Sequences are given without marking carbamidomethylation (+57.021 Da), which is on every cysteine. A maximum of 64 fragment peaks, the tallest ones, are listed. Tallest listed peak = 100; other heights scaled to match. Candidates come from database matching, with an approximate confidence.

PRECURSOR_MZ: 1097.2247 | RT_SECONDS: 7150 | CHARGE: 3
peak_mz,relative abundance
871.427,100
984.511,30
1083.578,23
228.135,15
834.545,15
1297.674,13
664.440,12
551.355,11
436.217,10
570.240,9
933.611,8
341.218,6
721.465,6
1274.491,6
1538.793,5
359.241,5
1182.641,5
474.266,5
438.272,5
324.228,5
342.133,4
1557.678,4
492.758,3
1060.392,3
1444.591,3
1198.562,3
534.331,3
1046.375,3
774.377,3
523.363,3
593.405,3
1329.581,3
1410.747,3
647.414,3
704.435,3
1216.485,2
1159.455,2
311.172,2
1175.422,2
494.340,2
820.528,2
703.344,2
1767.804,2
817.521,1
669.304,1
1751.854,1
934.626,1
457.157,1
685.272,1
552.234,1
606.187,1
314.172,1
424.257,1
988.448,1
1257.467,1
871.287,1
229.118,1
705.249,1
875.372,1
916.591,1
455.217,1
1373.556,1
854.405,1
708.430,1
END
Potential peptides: {"LNIPIIGIVDTNCDPDEIDVVIPANDDAIR": "98%"}
PTMs: only the fixed ones; Error: -0.8 ppm; Bond coverage: 19 of 29; From protein: Small ribosomal subunit protein uS2 (rpsB, P21464); Organism: Bacillus subtilis; Observed mass: 3288.652 Da; Residues whose order the peaks leave open: L1-N2, D10-D14, P15-E17, N25-D26, A28-R30
Explained peaks:
- 871.427: y8
- 984.511: y9
- 1083.578: y10
- 228.135: b2
- 834.545: b8
- 1297.674: y12
- 664.440: b6
- 551.355: b5
- 436.217: y8++
- 570.240: int. PDEID
- 933.611: b9
- 341.218: b3
- 721.465: b7
- 1538.793: b14
- 359.241: y3
- 1182.641: y11
- 474.266: y4
- 438.272: b4
- 324.228: int. IPI
- 342.133: int. PDE
- 492.758: y9++
- 534.331: b5-NH3
- 774.377: y7
- 523.363: a5
- 593.405: int. PIIGIV
- 1410.747: y13
- 647.414: b6-NH3
- 704.435: b7-NH3
- 703.344: y6
- 817.521: b8-NH3
- 457.157: int. DPDE
- 314.172: int. DVV
- 229.118: int. ID
- 916.591: b9-NH3
- 455.217: int. PDEI
- 854.405: y8-NH3

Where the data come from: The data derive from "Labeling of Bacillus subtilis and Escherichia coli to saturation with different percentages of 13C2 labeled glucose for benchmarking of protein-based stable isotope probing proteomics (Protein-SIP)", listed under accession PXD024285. The study covers Escherichia coli and Bacillus subtilis subsp. subtilis 6051-HGW. Conditions of this sample: strain: ATCC 6051; material: cells; medium: Bacillus minimal medium with glucose; treatment: glucose-2-13C labeling; dose: 0% 13C2 glucose (natural abundance). The sample was digested using trypsin. Fragmentation: HCD; instrument: Q Exactive Plus.